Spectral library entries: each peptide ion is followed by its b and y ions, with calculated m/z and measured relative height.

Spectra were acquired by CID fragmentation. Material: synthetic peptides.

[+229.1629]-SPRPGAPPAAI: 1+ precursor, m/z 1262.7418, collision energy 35
468.282 : 333 (y5)
570.356 : 365 (b3)
667.409 : 21 (b4)
693.393 : 333 (y8)
724.430 : 183 (b5)
795.467 : 516 (b6)
849.494 : 65 (y9)
892.520 : 21 (b7)
946.547 : 742 (y10)
989.573 : 21 (b8)
1060.610 : 194 (b9)
1131.647 : 1000 (b10)

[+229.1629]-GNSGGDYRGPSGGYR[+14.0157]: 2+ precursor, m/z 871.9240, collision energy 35
401.235 : 20 (b2)
488.267 : 30 (b3)
513.759 : 100 (y9 2+)
518.754 : 10 (b8 2+)
545.288 : 10 (b4)
602.310 : 20 (b5)
650.326 : 20 (y6)
671.810 : 20 (y13 2+)
707.347 : 80 (y7)
717.336 : 1000 (b6)
728.832 : 10 (y14 2+)
777.860 : 40 (b14 2+)
863.448 : 400 (y8)
880.400 : 10 (b7)
1026.512 : 590 (y9)
1036.501 : 40 (b8)
1093.522 : 20 (b9)
1554.714 : 30 (b14)

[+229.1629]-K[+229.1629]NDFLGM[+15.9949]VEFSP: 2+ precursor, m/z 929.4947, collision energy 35
567.340 : 60 (b6 2+)
587.428 : 60 (b1)
640.857 : 200 (b7 2+)
690.391 : 150 (b8 2+)
701.471 : 40 (b2)
725.317 : 10 (y6)
754.913 : 660 (b9 2+)
782.339 : 90 (y7)
816.498 : 350 (b3)
828.447 : 850 (b10 2+)
871.963 : 1000 (b11 2+)
963.566 : 40 (b4)
1042.491 : 40 (y9)
1076.651 : 110 (b5)
1133.672 : 30 (b6)
1280.707 : 30 (b7)
1379.776 : 30 (b8)
1508.818 : 10 (b9)
1655.887 : 10 (b10)

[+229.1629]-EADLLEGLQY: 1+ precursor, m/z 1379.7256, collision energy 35
430.250 : 76 (b2)
545.277 : 924 (b3)
658.361 : 392 (b4)
771.445 : 215 (b5)
900.488 : 329 (b6)
957.509 : 1000 (b7)
1070.593 : 367 (b8)
1198.652 : 354 (b9)

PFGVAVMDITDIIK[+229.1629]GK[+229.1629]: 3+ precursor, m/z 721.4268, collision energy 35
217.152 : 20 (y2 2+)
245.128 : 40 (b2)
302.150 : 70 (b3)
376.276 : 330 (y1)
395.781 : 90 (y3 2+)
401.218 : 90 (b4)
433.297 : 110 (y2)
452.323 : 90 (y4 2+)
472.255 : 110 (b5)
508.865 : 200 (y5 2+)
566.379 : 110 (y6 2+)
571.324 : 130 (b6)
616.903 : 250 (y7 2+)
673.445 : 280 (y8 2+)
702.364 : 450 (b7)
730.958 : 200 (y9 2+)
790.555 : 50 (y3)
796.478 : 660 (y10 2+)
817.391 : 60 (b8)
846.013 : 490 (y11 2+)
865.492 : 60 (b14 2+)
881.531 : 1000 (y12 2+)
894.002 : 70 (b15 2+)
903.639 : 60 (y4)
930.475 : 100 (b9)
931.065 : 120 (y13 2+)
959.576 : 610 (y14 2+)
1016.723 : 30 (y5)
1031.523 : 40 (b10)
1033.110 : 50 (y15 2+)
1146.550 : 30 (b11)
1259.634 : 10 (b12)
1345.882 : 10 (y8)
1372.718 : 20 (b13)

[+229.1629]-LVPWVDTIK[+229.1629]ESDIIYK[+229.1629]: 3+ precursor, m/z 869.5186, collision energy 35
343.254 : 198 (b1)
376.276 : 128 (y1)
442.323 : 256 (b2)
539.375 : 93 (b3)
548.808 : 12 (y7 2+)
652.423 : 81 (y3)
725.455 : 70 (b4)
727.437 : 105 (y8 2+)
755.974 : 93 (b9 2+)
765.507 : 244 (y4)
783.979 : 35 (y9 2+)
820.495 : 105 (b10 2+)
824.523 : 35 (b5)
834.503 : 372 (y10 2+)
880.534 : 23 (y5)
892.016 : 23 (y11 2+)
921.524 : 372 (b12 2+)
939.550 : 93 (b6)
941.551 : 23 (y12 2+)
967.566 : 81 (y6)
978.066 : 93 (b13 2+)
1034.590 : 105 (y13 2+)
1040.598 : 12 (b7)
1083.117 : 1000 (y14 2+)
1096.609 : 47 (y7)
1116.140 : 47 (b15 2+)
1132.651 : 233 (y15 2+)
1153.682 : 23 (b8)
1453.867 : 23 (y8)
1510.940 : 12 (b9)
1667.998 : 12 (y10)

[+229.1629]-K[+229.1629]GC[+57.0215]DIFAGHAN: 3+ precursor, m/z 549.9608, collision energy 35
204.098 : 27 (y2)
341.157 : 14 (y3)
460.257 : 365 (b4 2+)
469.215 : 14 (y5)
516.799 : 68 (b5 2+)
590.333 : 95 (b6 2+)
625.852 : 176 (b7 2+)
654.363 : 1000 (b8 2+)
722.892 : 149 (b9 2+)
729.368 : 41 (y7)

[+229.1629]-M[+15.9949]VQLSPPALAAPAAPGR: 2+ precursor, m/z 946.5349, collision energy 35
329.193 : 80 (y3)
377.206 : 80 (b1)
400.230 : 40 (y4)
412.243 : 50 (y9 2+)
476.274 : 50 (b2)
568.320 : 270 (y6)
588.330 : 10 (y13 2+)
604.333 : 130 (b3)
639.357 : 120 (y7)
644.872 : 10 (y14 2+)
710.394 : 80 (y8)
717.417 : 190 (b4)
804.449 : 460 (b5)
823.478 : 50 (y9)
894.516 : 40 (y10)
901.501 : 50 (b6)
991.568 : 80 (y11)
1069.591 : 30 (b8)
1088.621 : 1000 (y12)
1175.653 : 460 (y13)
1182.675 : 40 (b9)
1253.713 : 50 (b10)
1288.737 : 200 (y14)
1324.750 : 150 (b11)
1416.796 : 150 (y15)
1492.839 : 30 (b13)
1515.864 : 140 (y16)
1563.877 : 80 (b14)
1717.951 : 20 (b16)

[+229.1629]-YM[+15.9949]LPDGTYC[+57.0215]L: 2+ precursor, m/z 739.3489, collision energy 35
292.133 : 412 (y2)
393.234 : 31 (b1)
455.196 : 237 (y3)
540.269 : 72 (b2)
556.244 : 41 (y4)
613.265 : 62 (y5)
653.353 : 670 (b3)
728.292 : 21 (y6)
750.406 : 10 (b4)
825.345 : 495 (y7)
865.433 : 103 (b5)
922.454 : 62 (b6)
938.429 : 72 (y8)
1023.502 : 495 (b7)
1085.464 : 31 (y9)
1186.565 : 1000 (b8)
1346.596 : 21 (b9)

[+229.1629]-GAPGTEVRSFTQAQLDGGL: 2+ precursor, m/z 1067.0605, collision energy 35
358.229 : 30 (b2)
613.351 : 10 (b5)
730.888 : 30 (b12 2+)
742.393 : 50 (b6)
766.407 : 20 (b13 2+)
830.436 : 120 (b14 2+)
841.462 : 20 (b7)
886.978 : 70 (b15 2+)
944.492 : 1000 (b16 2+)
973.003 : 60 (b17 2+)
997.563 : 20 (b8)
1001.513 : 40 (b18 2+)
1049.526 : 30 (y10)
1231.663 : 10 (b10)
1292.659 : 10 (y12)
1332.711 : 10 (b11)
1391.728 : 30 (y13)
1460.770 : 20 (b12)
1531.807 : 20 (b13)
1775.892 : 60 (y17)

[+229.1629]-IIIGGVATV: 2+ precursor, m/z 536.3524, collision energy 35
219.134 : 333 (y2)
290.171 : 267 (y3)
456.338 : 133 (b2)
503.282 : 533 (y6)
569.422 : 200 (b3)
616.366 : 67 (y7)
683.465 : 67 (b5)
782.534 : 800 (b6)
853.571 : 1000 (b7)